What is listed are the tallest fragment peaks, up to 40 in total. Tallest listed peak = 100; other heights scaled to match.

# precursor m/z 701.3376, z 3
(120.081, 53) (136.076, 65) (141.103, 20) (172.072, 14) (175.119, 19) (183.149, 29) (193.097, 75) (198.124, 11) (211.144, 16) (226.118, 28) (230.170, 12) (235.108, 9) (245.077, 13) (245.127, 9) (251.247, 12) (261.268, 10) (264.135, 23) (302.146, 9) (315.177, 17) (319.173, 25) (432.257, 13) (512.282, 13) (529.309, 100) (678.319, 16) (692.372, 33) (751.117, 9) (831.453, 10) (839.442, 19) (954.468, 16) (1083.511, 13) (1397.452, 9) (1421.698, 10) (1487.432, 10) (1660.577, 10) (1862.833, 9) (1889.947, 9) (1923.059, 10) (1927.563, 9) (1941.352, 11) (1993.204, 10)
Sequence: [Carbamidomethyl]-GKYNSAVGNAEDFYPLSGR
Assignment confidence: favoured, 65%
Alternatives: GK[Carbamidomethyl]YNSAVGNAEDFYPLSGR [outside chance, 5%]
Assigned peaks (best match):
(120.081, 53) [imm. F] (136.076, 65) [imm. Y] (141.103, 20) [?] (172.072, 14) [int GN] (175.119, 19) [y1] (183.149, 29) [int PL-CO] (193.097, 75) [?] (198.124, 11) [?] (211.144, 16) [int PL] (226.118, 28) [b2-NH3] (230.170, 12) [?] (235.108, 9) [?] (245.077, 13) [int ED] (245.127, 9) [?] (251.247, 12) [?] (261.268, 10) [?] (264.135, 23) [?] (302.146, 9) [y3-NH3] (315.177, 17) [?] (319.173, 25) [y3] (432.257, 13) [y4] (512.282, 13) [y5-NH3] (529.309, 100) [y5] (678.319, 16) [b6] (692.372, 33) [y6] (751.117, 9) [?] (831.453, 10) [?] (839.442, 19) [y7] (954.468, 16) [y8] (1083.511, 13) [y9] (1397.452, 9) [?] (1421.698, 10) [?] (1487.432, 10) [?] (1660.577, 10) [?] (1862.833, 9) [?] (1889.947, 9) [?] (1923.059, 10) [?] (1927.563, 9) [?] (1941.352, 11) [?] (1993.204, 10) [?]

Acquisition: The biological source of the sample is Mytilus galloprovincialis. Sample details: run type: fraction series; material: hemocytes; tmt mix: 5 control and 5 Vibrio splendidus infected pools; fraction: high pH fraction 2. Digestion was done with trypsin. Source instrument: LTQ Orbitrap Elite.